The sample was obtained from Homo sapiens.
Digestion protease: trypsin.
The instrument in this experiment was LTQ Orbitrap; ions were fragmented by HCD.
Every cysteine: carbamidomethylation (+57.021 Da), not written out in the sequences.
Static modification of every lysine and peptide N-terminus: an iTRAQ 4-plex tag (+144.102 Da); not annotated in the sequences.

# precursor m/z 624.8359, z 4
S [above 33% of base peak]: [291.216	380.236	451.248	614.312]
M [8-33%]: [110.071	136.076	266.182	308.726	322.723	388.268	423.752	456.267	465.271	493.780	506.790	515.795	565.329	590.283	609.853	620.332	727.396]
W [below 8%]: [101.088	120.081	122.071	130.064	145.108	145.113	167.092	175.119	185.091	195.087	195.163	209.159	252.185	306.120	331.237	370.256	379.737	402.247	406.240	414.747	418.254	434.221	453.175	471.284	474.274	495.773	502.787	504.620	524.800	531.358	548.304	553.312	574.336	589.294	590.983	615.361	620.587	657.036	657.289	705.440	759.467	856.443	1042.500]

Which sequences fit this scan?
#1 KNLDSTTVAVHGEEIYCK 99%

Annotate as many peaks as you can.
110.07 imm(H), 136.08 imm(Y), 167.09 int HG-CO, 195.09 int HG, 209.16 b1++, 266.18 b2++, 291.22 y1, 322.72 b3++, 380.24 b4++, 414.75 b5-H2O++, 423.75 b5++, 434.22 y2-NH3, 451.25 y2, 453.18 int HGEE, 465.27 b6-H2O++, 474.27 b6++, 504.62 b12+++, 515.80 b7-H2O++, 524.80 b7++, 531.36 b2, 565.33 b8-H2O++, 574.34 b8++, 590.28 y8++, 609.85 b9++, 614.31 y3, 620.33 parent-H2O++++, 620.59 parent-NH3++++, 727.40 y4, 759.47 b4, 856.44 y5, 1042.50 y7

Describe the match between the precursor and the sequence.
Using the theoretical m/z of 624.8337, one obtains an error of +3.6 ppm.

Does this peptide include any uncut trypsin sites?
Cleavage was missed after K1, for a total of 1.